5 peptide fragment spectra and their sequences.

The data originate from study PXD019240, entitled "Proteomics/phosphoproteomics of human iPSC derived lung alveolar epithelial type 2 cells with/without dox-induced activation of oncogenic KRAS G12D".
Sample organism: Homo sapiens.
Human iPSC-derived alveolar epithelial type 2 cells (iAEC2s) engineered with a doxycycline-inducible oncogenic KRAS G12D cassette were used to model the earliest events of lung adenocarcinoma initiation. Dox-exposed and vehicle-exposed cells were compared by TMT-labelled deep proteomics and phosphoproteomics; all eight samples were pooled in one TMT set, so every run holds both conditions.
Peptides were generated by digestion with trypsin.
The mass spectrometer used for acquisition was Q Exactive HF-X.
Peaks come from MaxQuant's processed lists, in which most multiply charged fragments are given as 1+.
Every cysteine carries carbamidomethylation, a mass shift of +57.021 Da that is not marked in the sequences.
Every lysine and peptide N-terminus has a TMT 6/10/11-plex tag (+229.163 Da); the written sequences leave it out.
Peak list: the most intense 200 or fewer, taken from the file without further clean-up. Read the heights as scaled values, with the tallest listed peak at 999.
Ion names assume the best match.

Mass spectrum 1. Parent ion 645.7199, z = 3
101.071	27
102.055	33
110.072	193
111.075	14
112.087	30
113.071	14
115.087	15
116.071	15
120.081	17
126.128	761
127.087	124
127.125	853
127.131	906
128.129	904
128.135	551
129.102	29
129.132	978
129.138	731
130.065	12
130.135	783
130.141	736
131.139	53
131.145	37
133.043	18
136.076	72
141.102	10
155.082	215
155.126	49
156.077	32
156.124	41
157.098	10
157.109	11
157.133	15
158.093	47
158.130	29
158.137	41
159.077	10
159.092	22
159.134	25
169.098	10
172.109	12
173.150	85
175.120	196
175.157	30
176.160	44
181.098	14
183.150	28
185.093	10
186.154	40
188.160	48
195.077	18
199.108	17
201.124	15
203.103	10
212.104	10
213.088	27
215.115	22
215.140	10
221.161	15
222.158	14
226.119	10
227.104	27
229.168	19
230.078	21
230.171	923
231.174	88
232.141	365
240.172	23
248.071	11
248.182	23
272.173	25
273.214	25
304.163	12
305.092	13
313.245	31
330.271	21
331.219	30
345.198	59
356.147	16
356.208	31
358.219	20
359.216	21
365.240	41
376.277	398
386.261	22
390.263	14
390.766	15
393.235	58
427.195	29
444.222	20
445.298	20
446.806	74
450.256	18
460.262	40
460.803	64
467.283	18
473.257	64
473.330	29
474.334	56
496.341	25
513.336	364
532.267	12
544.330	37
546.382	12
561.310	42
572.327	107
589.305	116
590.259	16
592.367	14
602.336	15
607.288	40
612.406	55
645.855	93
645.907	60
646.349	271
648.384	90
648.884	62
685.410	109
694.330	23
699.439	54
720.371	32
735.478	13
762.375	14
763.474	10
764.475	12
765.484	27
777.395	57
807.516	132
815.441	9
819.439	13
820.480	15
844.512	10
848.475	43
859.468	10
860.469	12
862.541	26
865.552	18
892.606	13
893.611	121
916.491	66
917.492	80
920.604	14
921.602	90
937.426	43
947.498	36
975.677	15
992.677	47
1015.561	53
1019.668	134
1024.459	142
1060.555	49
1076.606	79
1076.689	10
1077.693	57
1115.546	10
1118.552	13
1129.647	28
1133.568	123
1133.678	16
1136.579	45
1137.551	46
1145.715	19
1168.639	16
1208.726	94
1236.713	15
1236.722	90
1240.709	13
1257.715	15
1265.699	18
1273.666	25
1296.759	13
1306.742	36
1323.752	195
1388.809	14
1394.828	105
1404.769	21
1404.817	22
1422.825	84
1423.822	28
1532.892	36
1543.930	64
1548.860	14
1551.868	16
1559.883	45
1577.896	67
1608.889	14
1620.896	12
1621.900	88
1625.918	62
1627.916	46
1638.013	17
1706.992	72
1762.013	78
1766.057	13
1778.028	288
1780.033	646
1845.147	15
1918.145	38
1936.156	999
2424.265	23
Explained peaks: 376.277 [y1 +K], 513.336 [y2 +H], 612.406 [y3 +V], 699.439 [y4 +S], 859.468 [y5 +C], 916.491 [y6 +G], 1015.561 [y7 +V], 393.235 [b1 +Y], 450.256 [b2 +G], 807.516 [b3 +K], 920.604 [b4 +I], 460.803 [b4++], 1019.668 [b5 +V], 1076.689 [b6 +G], 1236.722 [b7 +C], 1323.752 [b8 +S], 1422.825 [b9 +V], 1559.883 [b10 +H], 1404.817 [b9-H2O], 365.240 [a1], 892.606 [a4], 1208.726 [a7], 1394.828 [a9], 305.092 [GCS internal], 110.072 [H immonium], 133.043 [C(cam) immonium], 136.076 [Y immonium], 230.171 [tag ion], 126.128 [reporter], 127.125 [reporter], 127.131 [reporter], 128.129 [reporter], 128.135 [reporter], 129.132 [reporter], 129.138 [reporter], 130.135 [reporter], 130.141 [reporter], 131.139 [reporter], 131.145 [reporter], 111.075 [H immonium isotope], 231.174 [tag ion isotope], 1423.822 [b9 isotope]
Assignment: YGKIVGCSVHK (very strong)
Residues whose order the peaks leave open: none

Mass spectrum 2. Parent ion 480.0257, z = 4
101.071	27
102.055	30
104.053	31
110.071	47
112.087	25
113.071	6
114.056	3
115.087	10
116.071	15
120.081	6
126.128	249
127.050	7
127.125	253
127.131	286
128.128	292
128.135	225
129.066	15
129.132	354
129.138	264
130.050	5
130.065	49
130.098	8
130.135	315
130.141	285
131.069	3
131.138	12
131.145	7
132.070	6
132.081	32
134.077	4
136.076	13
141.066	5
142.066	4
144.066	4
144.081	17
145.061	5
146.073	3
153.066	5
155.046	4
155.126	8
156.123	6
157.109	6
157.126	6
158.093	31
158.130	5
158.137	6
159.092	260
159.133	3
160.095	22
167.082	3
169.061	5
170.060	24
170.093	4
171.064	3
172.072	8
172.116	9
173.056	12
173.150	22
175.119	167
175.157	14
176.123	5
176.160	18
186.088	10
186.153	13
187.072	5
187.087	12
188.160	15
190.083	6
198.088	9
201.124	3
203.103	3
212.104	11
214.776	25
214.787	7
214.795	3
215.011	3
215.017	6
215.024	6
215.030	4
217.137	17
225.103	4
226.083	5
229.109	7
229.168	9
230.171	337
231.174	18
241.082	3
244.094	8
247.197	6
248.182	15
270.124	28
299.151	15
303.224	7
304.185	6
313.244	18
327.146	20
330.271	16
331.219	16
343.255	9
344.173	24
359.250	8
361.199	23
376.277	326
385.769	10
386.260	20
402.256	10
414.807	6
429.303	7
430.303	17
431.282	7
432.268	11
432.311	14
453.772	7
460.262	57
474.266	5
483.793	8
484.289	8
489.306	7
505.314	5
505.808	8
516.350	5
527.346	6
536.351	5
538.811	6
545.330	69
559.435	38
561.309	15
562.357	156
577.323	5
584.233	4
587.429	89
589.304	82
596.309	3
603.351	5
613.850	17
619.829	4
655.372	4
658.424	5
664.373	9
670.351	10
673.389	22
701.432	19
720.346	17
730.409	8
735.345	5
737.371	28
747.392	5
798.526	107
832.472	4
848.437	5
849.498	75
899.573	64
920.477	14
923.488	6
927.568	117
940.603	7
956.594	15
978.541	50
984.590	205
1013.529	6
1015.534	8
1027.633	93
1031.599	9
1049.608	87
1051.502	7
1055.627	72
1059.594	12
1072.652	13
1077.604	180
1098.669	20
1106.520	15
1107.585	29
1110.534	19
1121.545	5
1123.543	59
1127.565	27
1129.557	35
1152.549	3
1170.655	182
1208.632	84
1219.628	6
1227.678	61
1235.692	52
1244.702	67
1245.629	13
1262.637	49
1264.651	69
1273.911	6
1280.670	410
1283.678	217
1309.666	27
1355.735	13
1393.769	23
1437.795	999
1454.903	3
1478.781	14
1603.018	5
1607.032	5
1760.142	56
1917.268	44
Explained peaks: 376.277 [y1 +K], 562.357 [y2 +W], 587.429 [b1 +K], 798.526 [b3 +PN], 927.568 [b4 +E], 984.590 [b5 +G], 1055.627 [b6 +A], 1170.655 [b7 +D], 1227.678 [b8 +G], 1355.735 [b9 +Q], 359.250 [y1-NH3], 545.330 [y2-NH3], 673.389 [y3-NH3], 730.409 [y4-NH3], 483.793 [b5-H2O++], 484.289 [b5-NH3++], 577.323 [b7-NH3++], 559.435 [a1], 899.573 [a4], 956.594 [a5], 1027.633 [a6], 244.094 [GAD internal], 584.233 [PNEGAD internal], 101.071 [Q immonium], 102.055 [E immonium], 159.092 [W immonium], 230.171 [tag ion], 126.128 [reporter], 127.125 [reporter], 127.131 [reporter], 128.128 [reporter], 128.135 [reporter], 129.132 [reporter], 129.138 [reporter], 130.135 [reporter], 130.141 [reporter], 131.138 [reporter], 131.145 [reporter], 160.095 [W immonium isotope], 231.174 [tag ion isotope]
Assignment: KPNEGADGQWK (very strong)
From protein: SERPINE1 mRNA-binding protein 1 (SERBP1, Q8NC51) | Residues: 310-320 | Residues whose order the peaks leave open: P2-N3

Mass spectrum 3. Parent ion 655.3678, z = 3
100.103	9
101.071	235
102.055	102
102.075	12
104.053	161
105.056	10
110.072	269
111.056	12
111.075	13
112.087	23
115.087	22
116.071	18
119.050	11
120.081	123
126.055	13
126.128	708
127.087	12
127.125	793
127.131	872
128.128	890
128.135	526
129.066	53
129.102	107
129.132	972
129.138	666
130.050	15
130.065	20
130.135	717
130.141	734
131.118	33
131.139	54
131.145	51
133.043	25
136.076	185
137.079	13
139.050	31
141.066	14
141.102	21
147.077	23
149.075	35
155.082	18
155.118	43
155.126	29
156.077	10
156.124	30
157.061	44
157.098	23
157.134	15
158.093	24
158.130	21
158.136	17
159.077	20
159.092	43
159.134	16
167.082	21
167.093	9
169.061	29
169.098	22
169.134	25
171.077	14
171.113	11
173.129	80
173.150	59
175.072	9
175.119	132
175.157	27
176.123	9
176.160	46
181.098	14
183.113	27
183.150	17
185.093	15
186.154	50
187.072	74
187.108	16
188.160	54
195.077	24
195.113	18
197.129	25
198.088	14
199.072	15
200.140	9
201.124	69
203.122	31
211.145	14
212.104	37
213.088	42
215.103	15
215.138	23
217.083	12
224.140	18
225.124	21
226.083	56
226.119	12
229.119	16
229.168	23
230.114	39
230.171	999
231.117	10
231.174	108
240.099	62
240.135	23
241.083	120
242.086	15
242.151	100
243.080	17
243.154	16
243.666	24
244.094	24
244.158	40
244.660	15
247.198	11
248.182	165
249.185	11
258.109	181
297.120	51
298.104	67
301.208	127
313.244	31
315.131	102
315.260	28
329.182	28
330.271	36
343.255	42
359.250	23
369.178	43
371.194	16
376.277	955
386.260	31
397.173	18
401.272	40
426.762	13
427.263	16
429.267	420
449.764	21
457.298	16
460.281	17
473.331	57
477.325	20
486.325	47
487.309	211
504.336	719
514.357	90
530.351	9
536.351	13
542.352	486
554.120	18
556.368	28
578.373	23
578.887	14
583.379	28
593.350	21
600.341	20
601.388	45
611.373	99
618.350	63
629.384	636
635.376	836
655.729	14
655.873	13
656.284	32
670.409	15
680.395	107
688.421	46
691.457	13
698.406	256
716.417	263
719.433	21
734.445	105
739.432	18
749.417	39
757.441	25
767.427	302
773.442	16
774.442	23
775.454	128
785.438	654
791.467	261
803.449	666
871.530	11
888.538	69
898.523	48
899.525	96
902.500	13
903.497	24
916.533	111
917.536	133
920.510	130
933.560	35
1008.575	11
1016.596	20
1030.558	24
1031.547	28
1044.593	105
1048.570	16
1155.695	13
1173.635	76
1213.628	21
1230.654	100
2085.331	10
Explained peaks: 376.277 [y1 +K], 504.336 [y2 +Q], 635.376 [y3 +M], 734.445 [y4 +V], 791.467 [y5 +G], 920.510 [y6 +E], 1048.570 [y7 +Q], 301.208 [b1 +A], 429.267 [b2 +Q], 542.352 [b3 +L], 629.384 [b4 +S], 716.417 [b5 +S], 803.449 [b6 +S], 916.533 [b7 +L], 1044.593 [b8 +Q], 1173.635 [b9 +E], 1230.654 [b10 +G], 359.250 [y1-NH3], 486.325 [y2-H2O], 487.309 [y2-NH3], 244.158 [y2-NH3++], 618.350 [y3-NH3], 774.442 [y5-NH3], 902.500 [y6-H2O], 1030.558 [y7-H2O], 1031.547 [y7-NH3], 611.373 [b4-H2O], 698.406 [b5-H2O], 785.438 [b6-H2O], 898.523 [b7-H2O], 1213.628 [b10-NH3], 401.272 [a2], 514.357 [a3], 601.388 [a4], 688.421 [a5], 775.454 [a6], 888.538 [a7], 1016.596 [a8], 129.102 [GV-CO internal], 147.077 [SS-CO internal], 157.061 [SS-H2O internal], 157.098 [GV internal], 159.077 [EG-CO internal], 169.061 [EG-H2O internal], 173.129 [LS-CO internal], 175.072 [SS internal], 183.113 [LS-H2O internal], 187.072 [EG internal], 201.124 [LS internal], 203.122 [VM-CO internal], 230.114 [QE-CO internal], 231.117 [VM internal], 240.099 [QE-H2O internal], 242.151 [QL internal], 258.109 [QE internal], 297.120 [QEG-H2O internal], 315.131 [QEG internal], 329.182 [QLS internal], 371.194 [LQE internal], 101.071 [Q immonium], 102.055 [E immonium], 104.053 [M immonium], 230.171 [tag ion], 126.128 [reporter], 127.125 [reporter], 127.131 [reporter], 128.128 [reporter], 128.135 [reporter], 129.132 [reporter], 129.138 [reporter], 130.135 [reporter], 130.141 [reporter], 131.139 [reporter], 131.145 [reporter], 102.075 [Q immonium isotope], 105.056 [M immonium isotope], 231.174 [tag ion isotope], 243.154 [QL internal isotope], 244.660 [y2-NH3++ isotope]
Assignment: AQLSSSLQEGVMQK (very strong)
From protein: Histone-lysine N-methyltransferase NSD2 (NSD2, O96028) | Residues: 51-64 | Residues whose order the peaks leave open: none

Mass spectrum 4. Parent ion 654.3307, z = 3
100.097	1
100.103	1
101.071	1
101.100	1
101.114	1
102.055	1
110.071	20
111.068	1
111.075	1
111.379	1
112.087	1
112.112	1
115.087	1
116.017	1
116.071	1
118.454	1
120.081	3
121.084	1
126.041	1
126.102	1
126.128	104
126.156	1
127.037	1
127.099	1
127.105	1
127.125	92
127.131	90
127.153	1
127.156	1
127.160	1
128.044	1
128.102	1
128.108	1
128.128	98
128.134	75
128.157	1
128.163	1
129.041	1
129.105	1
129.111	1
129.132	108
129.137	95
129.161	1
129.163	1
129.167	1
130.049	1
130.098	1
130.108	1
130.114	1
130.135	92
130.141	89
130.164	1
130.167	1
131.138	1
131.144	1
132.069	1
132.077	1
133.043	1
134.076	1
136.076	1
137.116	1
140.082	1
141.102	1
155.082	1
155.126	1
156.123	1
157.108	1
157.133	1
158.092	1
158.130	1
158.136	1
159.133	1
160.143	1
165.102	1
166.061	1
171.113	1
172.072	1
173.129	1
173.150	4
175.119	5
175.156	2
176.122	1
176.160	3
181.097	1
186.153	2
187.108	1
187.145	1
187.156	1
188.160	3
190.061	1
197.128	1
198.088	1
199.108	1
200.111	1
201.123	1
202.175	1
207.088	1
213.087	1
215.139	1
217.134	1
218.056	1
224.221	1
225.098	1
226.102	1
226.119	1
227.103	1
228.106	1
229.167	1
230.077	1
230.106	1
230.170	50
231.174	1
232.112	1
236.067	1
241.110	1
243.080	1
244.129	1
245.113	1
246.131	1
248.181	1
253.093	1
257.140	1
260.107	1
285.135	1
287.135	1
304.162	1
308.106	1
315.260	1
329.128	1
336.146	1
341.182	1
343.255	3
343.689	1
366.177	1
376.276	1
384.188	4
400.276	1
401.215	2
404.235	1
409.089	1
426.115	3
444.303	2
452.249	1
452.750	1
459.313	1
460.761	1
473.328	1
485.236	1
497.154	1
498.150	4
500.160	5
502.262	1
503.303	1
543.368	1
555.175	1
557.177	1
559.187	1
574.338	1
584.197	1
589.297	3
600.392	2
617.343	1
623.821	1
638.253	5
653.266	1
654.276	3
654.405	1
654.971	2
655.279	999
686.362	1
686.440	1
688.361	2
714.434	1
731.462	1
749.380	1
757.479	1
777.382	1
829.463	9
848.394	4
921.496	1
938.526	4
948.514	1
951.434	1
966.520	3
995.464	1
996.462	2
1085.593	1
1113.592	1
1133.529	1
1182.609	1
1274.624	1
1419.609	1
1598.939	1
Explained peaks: 175.119 [y1 +R], 304.162 [y2 +E], 401.215 [y3 +P], 502.262 [y4 +T], 589.297 [y5 +S], 688.361 [y6 +V], 848.394 [y7 +C], 995.464 [y8 +F], 343.255 [b1 +I], 444.303 [b2 +T], 543.368 [b3 +V], 600.392 [b4 +G], 714.434 [b5 +N], 829.463 [b6 +D], 966.520 [b7 +H], 1113.592 [b8 +F], 157.108 [y1-H2O], 158.092 [y1-NH3], 287.135 [y2-NH3], 384.188 [y3-NH3], 485.236 [y4-NH3], 948.514 [b7-H2O], 315.260 [a1], 686.440 [a5], 938.526 [a7], 1085.593 [a8], 102.055 [E immonium], 110.071 [H immonium], 112.087 [R-NH3 immonium], 120.081 [F immonium], 133.043 [C(cam) immonium], 230.170 [tag ion], 126.128 [reporter], 127.125 [reporter], 127.131 [reporter], 128.128 [reporter], 128.134 [reporter], 129.132 [reporter], 129.137 [reporter], 130.135 [reporter], 130.141 [reporter], 131.138 [reporter], 131.144 [reporter], 111.075 [H immonium isotope], 121.084 [F immonium isotope], 176.122 [y1 isotope], 231.174 [tag ion isotope]
Assignment: ITVGNDHFCVSTPER (very strong)
From protein: Zinc finger protein 318 (ZNF318, Q5VUA4) | Residues: 150-164 | Residues whose order the peaks leave open: none

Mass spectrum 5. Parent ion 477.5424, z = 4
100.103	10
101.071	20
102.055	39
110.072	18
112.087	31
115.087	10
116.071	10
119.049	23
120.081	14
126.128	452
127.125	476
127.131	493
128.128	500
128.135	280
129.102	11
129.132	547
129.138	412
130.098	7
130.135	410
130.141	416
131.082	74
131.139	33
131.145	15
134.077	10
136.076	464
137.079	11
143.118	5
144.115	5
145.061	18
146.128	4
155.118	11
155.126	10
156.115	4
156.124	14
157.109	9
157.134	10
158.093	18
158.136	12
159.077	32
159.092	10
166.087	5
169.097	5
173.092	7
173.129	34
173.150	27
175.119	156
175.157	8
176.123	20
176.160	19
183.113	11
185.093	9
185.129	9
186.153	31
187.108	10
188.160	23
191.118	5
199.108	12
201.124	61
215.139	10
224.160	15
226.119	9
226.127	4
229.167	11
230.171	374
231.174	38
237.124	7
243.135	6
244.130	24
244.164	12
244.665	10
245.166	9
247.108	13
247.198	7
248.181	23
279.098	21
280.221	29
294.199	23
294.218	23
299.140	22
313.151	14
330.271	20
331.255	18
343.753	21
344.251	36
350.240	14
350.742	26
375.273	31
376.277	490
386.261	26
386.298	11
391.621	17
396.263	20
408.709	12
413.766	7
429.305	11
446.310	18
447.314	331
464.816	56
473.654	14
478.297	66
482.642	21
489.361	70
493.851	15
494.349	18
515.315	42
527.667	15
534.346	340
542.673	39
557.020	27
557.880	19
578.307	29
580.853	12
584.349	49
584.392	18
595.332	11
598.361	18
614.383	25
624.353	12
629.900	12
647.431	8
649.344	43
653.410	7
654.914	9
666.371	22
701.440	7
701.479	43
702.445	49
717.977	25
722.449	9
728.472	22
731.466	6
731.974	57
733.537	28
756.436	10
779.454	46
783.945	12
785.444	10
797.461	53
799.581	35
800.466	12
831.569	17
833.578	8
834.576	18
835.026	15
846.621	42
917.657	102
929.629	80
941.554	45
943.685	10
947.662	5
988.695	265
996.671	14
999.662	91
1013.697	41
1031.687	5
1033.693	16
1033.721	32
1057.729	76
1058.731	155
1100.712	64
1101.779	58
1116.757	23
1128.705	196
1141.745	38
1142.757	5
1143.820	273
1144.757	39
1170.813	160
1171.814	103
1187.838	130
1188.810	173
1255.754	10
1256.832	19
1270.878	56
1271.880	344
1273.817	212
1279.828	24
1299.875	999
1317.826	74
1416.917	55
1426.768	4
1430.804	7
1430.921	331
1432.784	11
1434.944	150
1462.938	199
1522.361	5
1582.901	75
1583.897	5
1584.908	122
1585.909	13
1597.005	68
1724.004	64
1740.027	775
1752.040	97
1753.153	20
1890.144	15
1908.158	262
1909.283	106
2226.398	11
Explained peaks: 175.119 [y1 +R], 595.332 [y4 +TYR], 666.371 [y5 +A], 779.454 [y6 +I], 343.753 [b2++ +VK], 799.581 [b3 +L], 464.816 [b4++ +E], 999.662 [b5 +A], 1128.705 [b6 +E], 157.109 [y1-H2O], 158.093 [y1-NH3], 578.307 [y4-NH3], 649.344 [y5-NH3], 1100.712 [a6], 102.055 [E immonium], 112.087 [R-NH3 immonium], 136.076 [Y immonium], 230.171 [tag ion], 126.128 [reporter], 127.125 [reporter], 127.131 [reporter], 128.128 [reporter], 128.135 [reporter], 129.132 [reporter], 129.138 [reporter], 130.135 [reporter], 130.141 [reporter], 131.139 [reporter], 131.145 [reporter], 137.079 [Y immonium isotope], 176.123 [y1 isotope], 231.174 [tag ion isotope]
Assignment: VKLEAEIATYRR (strong)
From protein: Keratin, type I cytoskeletal 18 (KRT18, P05783) | Residues: 371-382 | Residues whose order the peaks leave open: V1-K2, T9-R11